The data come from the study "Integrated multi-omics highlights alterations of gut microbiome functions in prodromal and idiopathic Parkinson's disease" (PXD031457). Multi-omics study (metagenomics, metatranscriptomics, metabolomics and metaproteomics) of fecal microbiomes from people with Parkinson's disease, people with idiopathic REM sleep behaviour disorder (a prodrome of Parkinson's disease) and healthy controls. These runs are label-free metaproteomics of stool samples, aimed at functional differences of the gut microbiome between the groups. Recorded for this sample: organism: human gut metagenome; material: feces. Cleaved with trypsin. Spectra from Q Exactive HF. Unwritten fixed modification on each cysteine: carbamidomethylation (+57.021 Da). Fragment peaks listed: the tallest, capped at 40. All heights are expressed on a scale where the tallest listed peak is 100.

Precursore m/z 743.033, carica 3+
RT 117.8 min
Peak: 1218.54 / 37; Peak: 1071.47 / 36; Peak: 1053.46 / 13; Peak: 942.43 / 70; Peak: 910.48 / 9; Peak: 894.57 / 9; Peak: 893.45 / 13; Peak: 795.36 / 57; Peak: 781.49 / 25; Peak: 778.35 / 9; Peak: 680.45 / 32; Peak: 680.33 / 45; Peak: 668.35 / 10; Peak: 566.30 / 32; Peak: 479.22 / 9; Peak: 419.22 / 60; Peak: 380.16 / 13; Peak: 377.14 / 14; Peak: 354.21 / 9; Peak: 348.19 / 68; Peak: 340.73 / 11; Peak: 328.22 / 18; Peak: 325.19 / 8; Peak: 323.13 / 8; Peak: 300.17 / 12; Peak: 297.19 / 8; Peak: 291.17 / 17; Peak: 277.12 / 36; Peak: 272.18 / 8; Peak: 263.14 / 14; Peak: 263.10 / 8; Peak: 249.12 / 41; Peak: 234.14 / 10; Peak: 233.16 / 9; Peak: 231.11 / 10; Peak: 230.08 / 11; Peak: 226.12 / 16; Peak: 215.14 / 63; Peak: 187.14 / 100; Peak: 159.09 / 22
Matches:
1. TILWNGPAGVFEFDNFAGGSK (near certain)
Chemical formula: C104H147N25O30
Calculated monoisotopic mass: 2226.0746 Da
Share of listed intensity explained: 83%
Order taken from the database: T1-I2, W4-G9, S20-K21
Peak labels:
m/z 159.09: immonium W
m/z 187.14: a(2)
m/z 215.14: b(2)
m/z 226.12: int GPA
m/z 230.08: int DN
m/z 234.14: y(2)
m/z 249.12: int FE-CO
m/z 263.10: int FD
m/z 272.18: int LW-CO
m/z 277.12: int FE
m/z 291.17: y(3)
m/z 300.17: int LW
m/z 325.19: int PAGV
m/z 328.22: b(3)
m/z 348.19: y(4)
m/z 377.14: int FDN
m/z 419.22: y(5)
m/z 566.30: y(6)
m/z 668.35: b(6)-NH3
m/z 680.33: y(7)
m/z 795.36: y(8)
m/z 893.45: b(9)-NH3
m/z 910.48: b(9)
m/z 942.43: y(9)
m/z 1053.46: y(10)-H2O
m/z 1071.47: y(10)
m/z 1218.54: y(11)